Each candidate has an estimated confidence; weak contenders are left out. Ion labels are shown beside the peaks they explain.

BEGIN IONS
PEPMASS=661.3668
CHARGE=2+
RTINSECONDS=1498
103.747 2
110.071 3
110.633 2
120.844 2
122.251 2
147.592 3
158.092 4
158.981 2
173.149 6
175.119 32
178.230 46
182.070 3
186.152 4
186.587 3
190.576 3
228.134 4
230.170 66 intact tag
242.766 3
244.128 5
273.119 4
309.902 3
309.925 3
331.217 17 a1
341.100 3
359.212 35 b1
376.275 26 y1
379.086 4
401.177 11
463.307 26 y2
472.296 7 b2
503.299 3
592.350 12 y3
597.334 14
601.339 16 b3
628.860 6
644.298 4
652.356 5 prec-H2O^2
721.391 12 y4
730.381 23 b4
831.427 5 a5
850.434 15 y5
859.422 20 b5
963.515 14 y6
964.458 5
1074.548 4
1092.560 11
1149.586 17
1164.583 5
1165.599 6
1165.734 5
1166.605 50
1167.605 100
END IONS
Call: [TMT6plex]-ELEEESK[TMT6plex], probability 0.99
Elemental formula: C51[13C]8H98N10[15N]2O21
Theoretical neutral mass: 1320.7179 Da
Precursor mass error: +0.9 ppm
Explained intensity: 43%
Bond coverage: 6 of 6
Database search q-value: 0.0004
Protein: Golgin B1 (Golgb1, G3V6A8)
Position in protein: 1448-1454
Species: Rattus norvegicus
Observed mass: 1320.719 Da
Stretches of unproven order: none

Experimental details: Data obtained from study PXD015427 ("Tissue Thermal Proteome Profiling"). The analysed material came from Rattus norvegicus. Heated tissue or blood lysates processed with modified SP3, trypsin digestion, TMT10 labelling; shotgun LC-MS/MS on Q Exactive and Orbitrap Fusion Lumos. Digestion enzyme: trypsin. The spectra were recorded with HCD fragmentation.